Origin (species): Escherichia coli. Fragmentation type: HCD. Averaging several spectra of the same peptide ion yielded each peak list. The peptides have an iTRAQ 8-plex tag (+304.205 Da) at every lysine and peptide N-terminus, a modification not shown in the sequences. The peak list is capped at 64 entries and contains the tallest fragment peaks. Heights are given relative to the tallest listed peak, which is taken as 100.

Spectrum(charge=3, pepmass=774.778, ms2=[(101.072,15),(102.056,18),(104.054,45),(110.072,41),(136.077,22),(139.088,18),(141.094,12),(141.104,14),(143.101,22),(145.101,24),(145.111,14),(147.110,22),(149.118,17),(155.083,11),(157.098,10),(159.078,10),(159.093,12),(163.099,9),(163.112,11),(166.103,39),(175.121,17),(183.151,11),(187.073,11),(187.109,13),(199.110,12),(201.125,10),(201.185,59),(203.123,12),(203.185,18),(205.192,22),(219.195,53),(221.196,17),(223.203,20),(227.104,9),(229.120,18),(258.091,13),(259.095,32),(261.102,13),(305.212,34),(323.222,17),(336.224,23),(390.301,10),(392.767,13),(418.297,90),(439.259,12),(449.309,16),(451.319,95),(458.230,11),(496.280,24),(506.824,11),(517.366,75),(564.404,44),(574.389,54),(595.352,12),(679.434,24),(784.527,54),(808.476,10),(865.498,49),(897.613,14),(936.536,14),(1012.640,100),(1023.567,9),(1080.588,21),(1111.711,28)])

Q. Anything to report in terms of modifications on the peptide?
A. No reportable modification.

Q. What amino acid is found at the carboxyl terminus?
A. Residue: lysine (K).

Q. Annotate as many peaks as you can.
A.
  102.056 imm(E)
  104.054 imm(M)
  155.083 GP internal
  157.098 VG internal
  159.078 SA internal
  187.073 GE internal
  201.125 ID-CO internal
  229.120 ID internal
  305.212 cleaved tag
  390.301 a1
  418.297 b1
  439.259 PLID internal
  451.319 y1
  517.366 b2
  564.404 y2
  574.389 b3
  679.434 y3
  784.527 b5
  808.476 y4
  865.498 y5
  897.613 b6
  936.536 y6
  1012.640 b7
  1023.567 y7
  1080.588 y8
  1111.711 b8

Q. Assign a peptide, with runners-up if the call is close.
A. LVGPLIDVMGSAGEDLK
Match probability: 99%
Next best: n/a

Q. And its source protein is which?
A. Alanine--tRNA ligase (alaS, P00957), residues 334 to 350.

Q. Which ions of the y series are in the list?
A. y1, y2, y3, y4, y5, y6, y7 and y8.